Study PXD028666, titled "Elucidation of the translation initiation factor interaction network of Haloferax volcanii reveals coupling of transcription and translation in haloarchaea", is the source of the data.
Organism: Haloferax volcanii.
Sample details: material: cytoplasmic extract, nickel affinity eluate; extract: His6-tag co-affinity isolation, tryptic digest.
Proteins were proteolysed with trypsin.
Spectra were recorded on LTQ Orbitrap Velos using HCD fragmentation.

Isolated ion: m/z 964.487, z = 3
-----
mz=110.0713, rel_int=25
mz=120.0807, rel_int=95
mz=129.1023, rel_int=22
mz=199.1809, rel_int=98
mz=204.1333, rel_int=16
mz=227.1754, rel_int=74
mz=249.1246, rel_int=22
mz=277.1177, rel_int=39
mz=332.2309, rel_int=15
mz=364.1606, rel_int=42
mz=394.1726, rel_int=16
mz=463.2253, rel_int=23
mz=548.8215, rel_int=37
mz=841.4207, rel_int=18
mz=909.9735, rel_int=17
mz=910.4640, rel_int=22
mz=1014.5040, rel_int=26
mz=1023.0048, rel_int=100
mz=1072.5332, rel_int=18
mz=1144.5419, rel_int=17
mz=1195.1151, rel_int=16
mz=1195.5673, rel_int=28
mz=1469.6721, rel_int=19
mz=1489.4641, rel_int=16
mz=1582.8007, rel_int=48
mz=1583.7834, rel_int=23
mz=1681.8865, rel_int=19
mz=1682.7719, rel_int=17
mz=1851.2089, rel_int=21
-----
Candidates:
  LLFETGSVPEHVIEQHREEAEEKGK (0.90)
Modified residues: none
Molecular formula: C126H199N35O43
Measured neutral mass: 2890.439 Da
Residues the ladder does not order: F3-S7, P9-E10, E14-E22, G24-K25
Peak labels: 110.0713 is immonium H, 120.0807 is immonium F, 129.1023 is y1-H2O, 199.1809 is a2, 204.1333 is y2, 227.1754 is b2, 249.1246 is int. FE-CO, 277.1177 is int. FE, 332.2309 is y3, 364.1606 is int. PEH, 841.4207 is y14++, 909.9735 is y15++, 1014.5040 is y17-NH3++, 1023.0048 is y17++, 1072.5332 is y18++, 1195.5673 is y10-NH3, 1469.6721 is y12, 1582.8007 is y13